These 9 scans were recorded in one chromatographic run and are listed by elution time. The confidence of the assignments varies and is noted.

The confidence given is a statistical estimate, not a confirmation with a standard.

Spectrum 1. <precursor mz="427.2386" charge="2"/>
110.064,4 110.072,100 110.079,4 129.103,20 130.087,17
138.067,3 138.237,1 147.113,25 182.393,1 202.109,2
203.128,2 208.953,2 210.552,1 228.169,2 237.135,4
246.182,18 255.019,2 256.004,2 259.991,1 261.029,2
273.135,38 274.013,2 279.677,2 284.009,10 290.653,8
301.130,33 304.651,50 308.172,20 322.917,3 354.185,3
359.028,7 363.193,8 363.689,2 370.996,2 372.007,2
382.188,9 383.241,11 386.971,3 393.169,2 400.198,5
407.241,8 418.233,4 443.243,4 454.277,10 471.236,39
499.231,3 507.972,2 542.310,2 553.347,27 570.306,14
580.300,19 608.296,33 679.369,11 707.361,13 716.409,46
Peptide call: HYVAHVK (very strong, 99%)
Peak assignments:
110.064,4 [n/a] 110.072,100 [imm H] 110.079,4 [n/a] 129.103,20 [y1-H2O+] 130.087,17 [y1-NH3+]
138.067,3 [n/a] 138.237,1 [n/a] 147.113,25 [y1+] 182.393,1 [n/a] 202.109,2 [n/a]
203.128,2 [n/a] 208.953,2 [n/a] 210.552,1 [n/a] 228.169,2 [y2-H2O+] 237.135,4 [internal HV]
246.182,18 [y2+] 255.019,2 [n/a] 256.004,2 [n/a] 259.991,1 [n/a] 261.029,2 [n/a]
273.135,38 [a2+] 274.013,2 [n/a] 279.677,2 [n/a] 284.009,10 [n/a] 290.653,8 [n/a]
301.130,33 [b2+] 304.651,50 [b5++] 308.172,20 [internal VAH] 322.917,3 [n/a] 354.185,3 [b6++]
359.028,7 [n/a] 363.193,8 [n/a] 363.689,2 [n/a] 370.996,2 [n/a] 372.007,2 [n/a]
382.188,9 [b3-H2O+] 383.241,11 [y3+] 386.971,3 [n/a] 393.169,2 [n/a] 400.198,5 [b3+]
407.241,8 [internal VAHV] 418.233,4 [prec-H2O++] 443.243,4 [a4+] 454.277,10 [y4+] 471.236,39 [b4+]
499.231,3 [n/a] 507.972,2 [n/a] 542.310,2 [n/a] 553.347,27 [y5+] 570.306,14 [n/a]
580.300,19 [a5+] 608.296,33 [b5+] 679.369,11 [a6+] 707.361,13 [b6+] 716.409,46 [y6+]

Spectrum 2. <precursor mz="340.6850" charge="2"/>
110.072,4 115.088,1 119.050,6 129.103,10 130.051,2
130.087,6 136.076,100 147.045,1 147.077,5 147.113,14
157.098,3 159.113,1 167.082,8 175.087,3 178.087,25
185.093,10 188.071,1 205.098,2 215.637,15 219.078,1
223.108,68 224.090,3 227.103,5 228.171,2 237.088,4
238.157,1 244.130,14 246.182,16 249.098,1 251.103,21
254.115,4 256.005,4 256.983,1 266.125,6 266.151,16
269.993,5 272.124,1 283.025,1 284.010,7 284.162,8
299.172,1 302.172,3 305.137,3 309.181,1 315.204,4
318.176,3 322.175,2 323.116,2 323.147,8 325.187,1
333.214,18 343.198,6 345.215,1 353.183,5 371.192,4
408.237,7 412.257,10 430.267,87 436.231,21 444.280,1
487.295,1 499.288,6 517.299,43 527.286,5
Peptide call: YSPSVK (very strong, 99%)
Peak assignments:
110.072,4 [n/a] 115.088,1 [n/a] 119.050,6 [n/a] 129.103,10 [y1-H2O+] 130.051,2 [n/a]
130.087,6 [y1-NH3+] 136.076,100 [imm Y] 147.045,1 [n/a] 147.077,5 [n/a] 147.113,14 [y1+]
157.098,3 [internal SP-CO] 159.113,1 [n/a] 167.082,8 [internal SP-H2O] 175.087,3 [n/a] 178.087,25 [n/a]
185.093,10 [internal SP] 188.071,1 [n/a] 205.098,2 [n/a] 215.637,15 [y4++] 219.078,1 [n/a]
223.108,68 [a2+] 224.090,3 [n/a] 227.103,5 [n/a] 228.171,2 [y2-H2O+] 237.088,4 [n/a]
238.157,1 [n/a] 244.130,14 [n/a] 246.182,16 [y2+] 249.098,1 [n/a] 251.103,21 [b2+]
254.115,4 [internal SPS-H2O] 256.005,4 [n/a] 256.983,1 [n/a] 266.125,6 [n/a] 266.151,16 [internal PSV-H2O]
269.993,5 [n/a] 272.124,1 [internal SPS] 283.025,1 [n/a] 284.010,7 [n/a] 284.162,8 [internal PSV]
299.172,1 [n/a] 302.172,3 [n/a] 305.137,3 [n/a] 309.181,1 [n/a] 315.204,4 [y3-H2O+]
318.176,3 [n/a] 322.175,2 [n/a] 323.116,2 [n/a] 323.147,8 [n/a] 325.187,1 [n/a]
333.214,18 [y3+] 343.198,6 [n/a] 345.215,1 [n/a] 353.183,5 [n/a] 371.192,4 [internal SPSV]
408.237,7 [n/a] 412.257,10 [y4-H2O+] 430.267,87 [y4+] 436.231,21 [n/a] 444.280,1 [n/a]
487.295,1 [n/a] 499.288,6 [y5-H2O+] 517.299,43 [y5+] 527.286,5 [n/a]

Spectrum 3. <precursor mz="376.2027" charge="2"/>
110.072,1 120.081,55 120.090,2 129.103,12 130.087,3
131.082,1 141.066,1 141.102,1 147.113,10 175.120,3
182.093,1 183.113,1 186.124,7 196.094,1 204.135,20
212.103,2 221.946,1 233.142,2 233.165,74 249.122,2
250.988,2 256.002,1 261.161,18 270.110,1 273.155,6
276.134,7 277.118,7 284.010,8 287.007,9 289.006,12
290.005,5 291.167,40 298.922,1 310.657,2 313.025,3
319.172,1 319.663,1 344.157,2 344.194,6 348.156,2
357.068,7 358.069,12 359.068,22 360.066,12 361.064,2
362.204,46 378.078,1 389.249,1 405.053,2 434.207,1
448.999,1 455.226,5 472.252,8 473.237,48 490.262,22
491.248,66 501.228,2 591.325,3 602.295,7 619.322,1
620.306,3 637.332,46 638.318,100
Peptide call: IFQ(deam)ASGK (moderate, 70%) or IFQASGK picked at isotope +1 (very weak, 25%)
The extra dalton could be deamidation or an isotope peak.
Peak assignments (best match):
110.072,1 [n/a] 120.081,55 [imm F] 120.090,2 [n/a] 129.103,12 [y1-H2O+] 130.087,3 [y1-NH3+]
131.082,1 [n/a] 141.066,1 [n/a] 141.102,1 [n/a] 147.113,10 [y1+] 175.120,3 [n/a]
182.093,1 [n/a] 183.113,1 [n/a] 186.124,7 [y2-H2O+] 196.094,1 [n/a] 204.135,20 [y2+]
212.103,2 [n/a] 221.946,1 [n/a] 233.142,2 [n/a] 233.165,74 [a2+] 249.122,2 [internal FQ(deam)-CO]
250.988,2 [n/a] 256.002,1 [n/a] 261.161,18 [b2+] 270.110,1 [n/a] 273.155,6 [y3-H2O+]
276.134,7 [n/a] 277.118,7 [internal FQ(deam)] 284.010,8 [n/a] 287.007,9 [n/a] 289.006,12 [n/a]
290.005,5 [n/a] 291.167,40 [y3+] 298.922,1 [n/a] 310.657,2 [y6-H2O++] 313.025,3 [n/a]
319.172,1 [n/a] 319.663,1 [y6++] 344.157,2 [n/a] 344.194,6 [y4-H2O+] 348.156,2 [internal FQ(deam)A]
357.068,7 [n/a] 358.069,12 [n/a] 359.068,22 [n/a] 360.066,12 [n/a] 361.064,2 [n/a]
362.204,46 [y4+] 378.078,1 [n/a] 389.249,1 [n/a] 405.053,2 [n/a] 434.207,1 [n/a]
448.999,1 [n/a] 455.226,5 [n/a] 472.252,8 [n/a] 473.237,48 [y5-H2O+] 490.262,22 [n/a]
491.248,66 [y5+] 501.228,2 [n/a] 591.325,3 [n/a] 602.295,7 [n/a] 619.322,1 [n/a]
620.306,3 [y6-H2O+] 637.332,46 [n/a] 638.318,100 [y6+]

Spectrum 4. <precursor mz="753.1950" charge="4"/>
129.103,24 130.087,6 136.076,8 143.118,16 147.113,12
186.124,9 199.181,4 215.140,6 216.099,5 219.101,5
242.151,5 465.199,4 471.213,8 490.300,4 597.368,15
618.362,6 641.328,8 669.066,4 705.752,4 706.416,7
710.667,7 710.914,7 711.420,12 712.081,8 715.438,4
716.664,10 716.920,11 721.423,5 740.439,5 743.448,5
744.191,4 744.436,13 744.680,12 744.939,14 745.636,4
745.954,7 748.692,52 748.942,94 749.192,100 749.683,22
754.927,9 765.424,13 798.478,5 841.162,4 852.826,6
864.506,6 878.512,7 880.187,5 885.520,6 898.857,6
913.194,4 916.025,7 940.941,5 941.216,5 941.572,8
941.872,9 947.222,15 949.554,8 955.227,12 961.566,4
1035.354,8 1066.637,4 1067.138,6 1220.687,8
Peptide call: GIGKVYIFRADRRSGTLIKIFQASGKK (strong, 90%)
Peak assignments:
129.103,24 [y1-H2O+] 130.087,6 [y1-NH3+] 136.076,8 [imm Y] 143.118,16 [a2+] 147.113,12 [y1+]
186.124,9 [internal GK] 199.181,4 [n/a] 215.140,6 [internal TL] 216.099,5 [internal ASG] 219.101,5 [n/a]
242.151,5 [n/a] 465.199,4 [n/a] 471.213,8 [n/a] 490.300,4 [y5+] 597.368,15 [y16+++]
618.362,6 [b6+] 641.328,8 [n/a] 669.066,4 [n/a] 705.752,4 [n/a] 706.416,7 [n/a]
710.667,7 [y25++++] 710.914,7 [y25++++ isotope] 711.420,12 [b19+++] 712.081,8 [n/a] 715.438,4 [n/a]
716.664,10 [n/a] 716.920,11 [n/a] 721.423,5 [n/a] 740.439,5 [n/a] 743.448,5 [n/a]
744.191,4 [n/a] 744.436,13 [n/a] 744.680,12 [n/a] 744.939,14 [n/a] 745.636,4 [n/a]
745.954,7 [n/a] 748.692,52 [prec-H2O++++] 748.942,94 [prec-NH3++++] 749.192,100 [prec-NH3++++ isotope] 749.683,22 [n/a]
754.927,9 [n/a] 765.424,13 [y7+] 798.478,5 [n/a] 841.162,4 [n/a] 852.826,6 [n/a]
864.506,6 [b23+++] 878.512,7 [b8+] 880.187,5 [n/a] 885.520,6 [y23+++] 898.857,6 [n/a]
913.194,4 [n/a] 916.025,7 [n/a] 940.941,5 [n/a] 941.216,5 [n/a] 941.572,8 [n/a]
941.872,9 [n/a] 947.222,15 [y25+++] 949.554,8 [n/a] 955.227,12 [b26+++] 961.566,4 [n/a]
1035.354,8 [n/a] 1066.637,4 [b19++] 1067.138,6 [b19++ isotope] 1220.687,8 [b11+]

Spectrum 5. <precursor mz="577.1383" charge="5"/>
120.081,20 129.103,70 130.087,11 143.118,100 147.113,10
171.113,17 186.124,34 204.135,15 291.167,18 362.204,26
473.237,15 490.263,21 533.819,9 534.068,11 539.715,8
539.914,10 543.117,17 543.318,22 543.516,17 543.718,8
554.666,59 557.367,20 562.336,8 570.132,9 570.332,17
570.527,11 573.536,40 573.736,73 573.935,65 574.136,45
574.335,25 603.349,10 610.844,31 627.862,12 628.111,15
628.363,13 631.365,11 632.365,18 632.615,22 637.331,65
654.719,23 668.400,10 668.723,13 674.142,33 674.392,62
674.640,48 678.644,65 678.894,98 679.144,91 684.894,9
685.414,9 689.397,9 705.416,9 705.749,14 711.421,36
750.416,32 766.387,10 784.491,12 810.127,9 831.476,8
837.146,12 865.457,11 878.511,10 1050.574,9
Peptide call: GIGKVYIFRADRRSGTLIKIFQASGK (strong, 90%)
Peak assignments:
120.081,20 [imm F] 129.103,70 [y1-H2O+] 130.087,11 [y1-NH3+] 143.118,100 [a2+] 147.113,10 [y1+]
171.113,17 [b2+] 186.124,34 [y2-H2O+] 204.135,15 [y2+] 291.167,18 [y3+] 362.204,26 [y4+]
473.237,15 [y5-NH3+] 490.263,21 [y5+] 533.819,9 [n/a] 534.068,11 [n/a] 539.715,8 [n/a]
539.914,10 [n/a] 543.117,17 [y24^5] 543.318,22 [y24^5 isotope] 543.516,17 [y24^5 2nd isotope] 543.718,8 [y24^5 3rd isotope]
554.666,59 [y15+++] 557.367,20 [n/a] 562.336,8 [n/a] 570.132,9 [n/a] 570.332,17 [n/a]
570.527,11 [n/a] 573.536,40 [prec-H2O^5] 573.736,73 [prec-NH3^5] 573.935,65 [prec-NH3^5 isotope] 574.136,45 [prec-NH3^5 2nd isotope]
574.335,25 [prec-NH3^5 3rd isotope] 603.349,10 [n/a] 610.844,31 [b11++] 627.862,12 [n/a] 628.111,15 [n/a]
628.363,13 [n/a] 631.365,11 [n/a] 632.365,18 [n/a] 632.615,22 [n/a] 637.331,65 [y6+]
654.719,23 [n/a] 668.400,10 [n/a] 668.723,13 [b18+++] 674.142,33 [n/a] 674.392,62 [n/a]
674.640,48 [n/a] 678.644,65 [n/a] 678.894,98 [n/a] 679.144,91 [n/a] 684.894,9 [n/a]
685.414,9 [n/a] 689.397,9 [n/a] 705.416,9 [n/a] 705.749,14 [n/a] 711.421,36 [b19+++]
750.416,32 [y7+] 766.387,10 [n/a] 784.491,12 [n/a] 810.127,9 [n/a] 831.476,8 [n/a]
837.146,12 [n/a] 865.457,11 [n/a] 878.511,10 [b8+] 1050.574,9 [n/a]

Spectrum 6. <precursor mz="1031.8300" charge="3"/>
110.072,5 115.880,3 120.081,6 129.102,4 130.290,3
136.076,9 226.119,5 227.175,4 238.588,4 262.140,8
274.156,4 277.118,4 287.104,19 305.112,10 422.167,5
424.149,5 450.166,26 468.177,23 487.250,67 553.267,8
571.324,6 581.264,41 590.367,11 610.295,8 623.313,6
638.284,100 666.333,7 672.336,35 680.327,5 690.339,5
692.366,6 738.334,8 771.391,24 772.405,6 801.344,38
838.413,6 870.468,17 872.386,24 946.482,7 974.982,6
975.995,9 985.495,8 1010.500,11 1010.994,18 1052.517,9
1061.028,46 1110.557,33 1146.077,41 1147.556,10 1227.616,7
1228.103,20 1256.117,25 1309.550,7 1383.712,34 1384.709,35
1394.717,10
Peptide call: (ac)-YTYLGYAVTAGHFSHPSTIDVVGGAPQDK (strong, 90%)
Peak assignments:
110.072,5 [imm H] 115.880,3 [n/a] 120.081,6 [imm F] 129.102,4 [y1-H2O+] 130.290,3 [n/a]
136.076,9 [imm Y] 226.119,5 [internal PQ] 227.175,4 [n/a] 238.588,4 [n/a] 262.140,8 [y2+]
274.156,4 [n/a] 277.118,4 [n/a] 287.104,19 [n/a] 305.112,10 [n/a] 422.167,5 [n/a]
424.149,5 [n/a] 450.166,26 [n/a] 468.177,23 [n/a] 487.250,67 [y4+] 553.267,8 [n/a]
571.324,6 [n/a] 581.264,41 [n/a] 590.367,11 [n/a] 610.295,8 [n/a] 623.313,6 [n/a]
638.284,100 [n/a] 666.333,7 [n/a] 672.336,35 [y7+] 680.327,5 [n/a] 690.339,5 [n/a]
692.366,6 [y14++] 738.334,8 [n/a] 771.391,24 [y8+] 772.405,6 [n/a] 801.344,38 [n/a]
838.413,6 [n/a] 870.468,17 [y9+] 872.386,24 [n/a] 946.482,7 [y18++] 974.982,6 [y19++]
975.995,9 [n/a] 985.495,8 [y10+] 1010.500,11 [y20++] 1010.994,18 [y20++ isotope] 1052.517,9 [y21-NH3++]
1061.028,46 [y21++] 1110.557,33 [y22++] 1146.077,41 [y23++] 1147.556,10 [n/a] 1227.616,7 [y24++]
1228.103,20 [n/a] 1256.117,25 [y25++] 1309.550,7 [n/a] 1383.712,34 [y14+] 1384.709,35 [y14+ isotope]
1394.717,10 [n/a]

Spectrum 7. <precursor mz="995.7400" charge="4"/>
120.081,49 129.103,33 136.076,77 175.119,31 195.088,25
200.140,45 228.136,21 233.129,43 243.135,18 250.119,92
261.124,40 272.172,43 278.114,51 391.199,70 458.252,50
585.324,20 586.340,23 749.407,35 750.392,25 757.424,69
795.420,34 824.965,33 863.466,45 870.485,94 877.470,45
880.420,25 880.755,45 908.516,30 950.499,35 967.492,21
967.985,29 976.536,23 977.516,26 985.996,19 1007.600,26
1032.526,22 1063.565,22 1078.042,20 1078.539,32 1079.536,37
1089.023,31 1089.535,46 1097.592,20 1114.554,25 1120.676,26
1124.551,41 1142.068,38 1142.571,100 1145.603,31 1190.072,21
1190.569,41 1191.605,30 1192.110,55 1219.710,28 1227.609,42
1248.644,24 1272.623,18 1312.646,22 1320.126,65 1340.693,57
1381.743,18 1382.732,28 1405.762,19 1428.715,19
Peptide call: NYLSPTFKEFIPYMANEYNFQYELVQYKWPR picked at isotope +1 (strong, 90%)
Peak assignments:
120.081,49 [imm F] 129.103,33 [n/a] 136.076,77 [imm Y] 175.119,31 [y1+] 195.088,25 [n/a]
200.140,45 [n/a] 228.136,21 [n/a] 233.129,43 [n/a] 243.135,18 [n/a] 250.119,92 [a2+]
261.124,40 [n/a] 272.172,43 [y2+] 278.114,51 [b2+] 391.199,70 [b3+] 458.252,50 [y3+]
585.324,20 [n/a] 586.340,23 [n/a] 749.407,35 [y5+] 750.392,25 [n/a] 757.424,69 [n/a]
795.420,34 [n/a] 824.965,33 [n/a] 863.466,45 [n/a] 870.485,94 [n/a] 877.470,45 [y6+]
880.420,25 [y20+++] 880.755,45 [y20+++ isotope] 908.516,30 [n/a] 950.499,35 [n/a] 967.492,21 [y14++]
967.985,29 [y14++ isotope] 976.536,23 [y7+] 977.516,26 [n/a] 985.996,19 [n/a] 1007.600,26 [n/a]
1032.526,22 [n/a] 1063.565,22 [n/a] 1078.042,20 [n/a] 1078.539,32 [n/a] 1079.536,37 [n/a]
1089.023,31 [y16++] 1089.535,46 [n/a] 1097.592,20 [n/a] 1114.554,25 [n/a] 1120.676,26 [n/a]
1124.551,41 [y17++] 1142.068,38 [n/a] 1142.571,100 [n/a] 1145.603,31 [n/a] 1190.072,21 [y18++]
1190.569,41 [y18++ isotope] 1191.605,30 [n/a] 1192.110,55 [n/a] 1219.710,28 [n/a] 1227.609,42 [b10+]
1248.644,24 [n/a] 1272.623,18 [n/a] 1312.646,22 [n/a] 1320.126,65 [y20++] 1340.693,57 [b11+]
1381.743,18 [n/a] 1382.732,28 [n/a] 1405.762,19 [n/a] 1428.715,19 [n/a]

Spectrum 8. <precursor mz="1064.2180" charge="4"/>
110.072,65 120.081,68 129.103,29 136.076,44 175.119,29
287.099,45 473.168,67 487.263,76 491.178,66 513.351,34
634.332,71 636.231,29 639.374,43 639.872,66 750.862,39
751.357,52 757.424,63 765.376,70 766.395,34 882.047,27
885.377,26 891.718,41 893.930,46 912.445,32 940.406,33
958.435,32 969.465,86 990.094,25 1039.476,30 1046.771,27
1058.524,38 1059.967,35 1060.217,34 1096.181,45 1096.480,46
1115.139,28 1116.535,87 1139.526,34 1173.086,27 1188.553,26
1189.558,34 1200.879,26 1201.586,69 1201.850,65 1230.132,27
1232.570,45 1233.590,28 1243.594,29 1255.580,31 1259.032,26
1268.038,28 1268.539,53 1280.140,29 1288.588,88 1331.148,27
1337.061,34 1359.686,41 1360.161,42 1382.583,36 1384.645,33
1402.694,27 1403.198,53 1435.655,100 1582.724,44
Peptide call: (pyro)-QYDTYGEEGLKDGHQSSHGDIFSHFFGDFGFMFGGTPR (strong, 90%)
Peak assignments:
110.072,65 [imm H] 120.081,68 [imm F] 129.103,29 [n/a] 136.076,44 [imm Y] 175.119,29 [y1+]
287.099,45 [n/a] 473.168,67 [b4-H2O+] 487.263,76 [y5+] 491.178,66 [b4+] 513.351,34 [n/a]
634.332,71 [y6+] 636.231,29 [b5-H2O+] 639.374,43 [n/a] 639.872,66 [n/a] 750.862,39 [n/a]
751.357,52 [n/a] 757.424,63 [n/a] 765.376,70 [y7+] 766.395,34 [n/a] 882.047,27 [n/a]
885.377,26 [n/a] 891.718,41 [n/a] 893.930,46 [n/a] 912.445,32 [y8+] 940.406,33 [b25+++]
958.435,32 [n/a] 969.465,86 [y9+] 990.094,25 [n/a] 1039.476,30 [n/a] 1046.771,27 [b28+++]
1058.524,38 [n/a] 1059.967,35 [prec-NH3++++] 1060.217,34 [prec-NH3++++ isotope] 1096.181,45 [n/a] 1096.480,46 [n/a]
1115.139,28 [n/a] 1116.535,87 [y10+] 1139.526,34 [n/a] 1173.086,27 [n/a] 1188.553,26 [y21++]
1189.558,34 [n/a] 1200.879,26 [y33+++] 1201.586,69 [n/a] 1201.850,65 [n/a] 1230.132,27 [n/a]
1232.570,45 [n/a] 1233.590,28 [n/a] 1243.594,29 [n/a] 1255.580,31 [n/a] 1259.032,26 [b23-H2O++]
1268.038,28 [b23++] 1268.539,53 [b23++ isotope] 1280.140,29 [n/a] 1288.588,88 [y12+] 1331.148,27 [n/a]
1337.061,34 [n/a] 1359.686,41 [n/a] 1360.161,42 [n/a] 1382.583,36 [b12+] 1384.645,33 [n/a]
1402.694,27 [n/a] 1403.198,53 [n/a] 1435.655,100 [y13+] 1582.724,44 [y14+]

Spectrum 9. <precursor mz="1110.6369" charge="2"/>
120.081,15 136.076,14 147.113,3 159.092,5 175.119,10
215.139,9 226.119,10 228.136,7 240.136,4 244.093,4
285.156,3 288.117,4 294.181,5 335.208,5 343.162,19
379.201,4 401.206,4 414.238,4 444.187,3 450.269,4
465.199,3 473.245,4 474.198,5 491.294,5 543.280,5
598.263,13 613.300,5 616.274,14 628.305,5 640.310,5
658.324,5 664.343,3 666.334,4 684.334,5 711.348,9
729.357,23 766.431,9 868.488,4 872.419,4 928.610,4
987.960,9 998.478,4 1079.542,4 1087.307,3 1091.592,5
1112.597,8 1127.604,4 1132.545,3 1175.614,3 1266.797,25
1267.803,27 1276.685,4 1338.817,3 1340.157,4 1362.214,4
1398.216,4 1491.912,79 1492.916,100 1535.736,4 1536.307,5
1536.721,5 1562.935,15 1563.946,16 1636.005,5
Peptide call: LTGEWAAPGAPAAVALVLMLLR (strong, 90%)
Peak assignments:
120.081,15 [n/a] 136.076,14 [n/a] 147.113,3 [n/a] 159.092,5 [imm W] 175.119,10 [y1+]
215.139,9 [b2+] 226.119,10 [internal APG] 228.136,7 [n/a] 240.136,4 [internal AAP] 244.093,4 [n/a]
285.156,3 [n/a] 288.117,4 [internal TGE] 294.181,5 [n/a] 335.208,5 [n/a] 343.162,19 [n/a]
379.201,4 [n/a] 401.206,4 [b4+] 414.238,4 [n/a] 444.187,3 [internal GEWA] 450.269,4 [n/a]
465.199,3 [n/a] 473.245,4 [n/a] 474.198,5 [internal TGEW] 491.294,5 [n/a] 543.280,5 [n/a]
598.263,13 [n/a] 613.300,5 [n/a] 616.274,14 [n/a] 628.305,5 [n/a] 640.310,5 [b6-H2O+]
658.324,5 [b6+] 664.343,3 [n/a] 666.334,4 [n/a] 684.334,5 [n/a] 711.348,9 [b7-H2O+]
729.357,23 [b7+] 766.431,9 [n/a] 868.488,4 [n/a] 872.419,4 [n/a] 928.610,4 [y8+]
987.960,9 [n/a] 998.478,4 [n/a] 1079.542,4 [n/a] 1087.307,3 [n/a] 1091.592,5 [n/a]
1112.597,8 [n/a] 1127.604,4 [n/a] 1132.545,3 [n/a] 1175.614,3 [n/a] 1266.797,25 [y12+]
1267.803,27 [y12+ isotope] 1276.685,4 [n/a] 1338.817,3 [n/a] 1340.157,4 [n/a] 1362.214,4 [n/a]
1398.216,4 [n/a] 1491.912,79 [y15+] 1492.916,100 [y15+ isotope] 1535.736,4 [n/a] 1536.307,5 [n/a]
1536.721,5 [n/a] 1562.935,15 [y16+] 1563.946,16 [y16+ isotope] 1636.005,5 [n/a]

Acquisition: Taxonomy: Homo sapiens. Digested with trypsin. The experiment used HCD for fragmentation.